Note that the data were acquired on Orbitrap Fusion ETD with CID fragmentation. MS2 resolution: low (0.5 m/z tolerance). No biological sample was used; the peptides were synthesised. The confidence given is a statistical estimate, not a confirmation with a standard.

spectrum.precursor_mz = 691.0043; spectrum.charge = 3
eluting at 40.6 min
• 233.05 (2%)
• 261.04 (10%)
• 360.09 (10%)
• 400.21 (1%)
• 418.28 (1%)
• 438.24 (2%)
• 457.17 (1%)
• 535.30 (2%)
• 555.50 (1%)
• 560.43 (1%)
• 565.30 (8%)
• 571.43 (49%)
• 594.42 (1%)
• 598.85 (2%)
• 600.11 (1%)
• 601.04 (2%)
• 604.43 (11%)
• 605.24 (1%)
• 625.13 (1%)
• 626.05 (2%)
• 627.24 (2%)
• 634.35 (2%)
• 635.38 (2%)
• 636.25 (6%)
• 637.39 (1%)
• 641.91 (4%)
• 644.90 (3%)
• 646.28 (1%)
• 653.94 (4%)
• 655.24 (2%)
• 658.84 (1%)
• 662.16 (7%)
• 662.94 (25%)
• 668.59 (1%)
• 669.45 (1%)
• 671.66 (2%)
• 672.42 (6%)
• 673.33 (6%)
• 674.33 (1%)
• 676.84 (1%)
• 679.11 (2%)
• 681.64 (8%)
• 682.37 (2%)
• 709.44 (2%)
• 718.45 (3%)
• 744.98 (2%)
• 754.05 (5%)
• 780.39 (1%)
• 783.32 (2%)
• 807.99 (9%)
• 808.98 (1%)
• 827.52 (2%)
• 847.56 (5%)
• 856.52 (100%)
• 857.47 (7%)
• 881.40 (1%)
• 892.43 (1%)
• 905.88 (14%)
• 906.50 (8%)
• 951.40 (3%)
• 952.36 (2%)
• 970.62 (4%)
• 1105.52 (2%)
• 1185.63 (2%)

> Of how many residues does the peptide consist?
It has 18 residues.

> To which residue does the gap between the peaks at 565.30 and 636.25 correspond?
Difference 70.95, in line with alanine (A) (residue mass 71.04).

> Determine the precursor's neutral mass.
(m/z − 1.00728) × 3 = 2069.991 Da.

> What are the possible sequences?
MEVPPATKFGETFAFENR (almost certain, 99%)

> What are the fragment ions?
ion	m/z
y(4)	565.30
y(5)	636.25
y(6)	783.32
y(14)^2	807.99
y(15)^2	856.52
y(15)^3	571.43
y(16)^2	905.88
y(16)^3	604.43
y(17)^2	970.62
b(2)	261.04
b(3)	360.09
b(12)^2	644.90
b(13)^2	718.45
b(14)^2	754.05
b(15)^2	827.52
y(15)-18^2	847.56
a(2)	233.05
y(5) isotope	637.39

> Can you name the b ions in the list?
b2, b3, b12, b13, b14 and b15.

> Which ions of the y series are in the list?
y4, y5, y6, y14, y15, y16 and y17.

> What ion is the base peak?
The peak at m/z 856.52 is assigned to y(15)^2, which represents the last 15 residues (PPATKFGETFAFENR), charge 2+.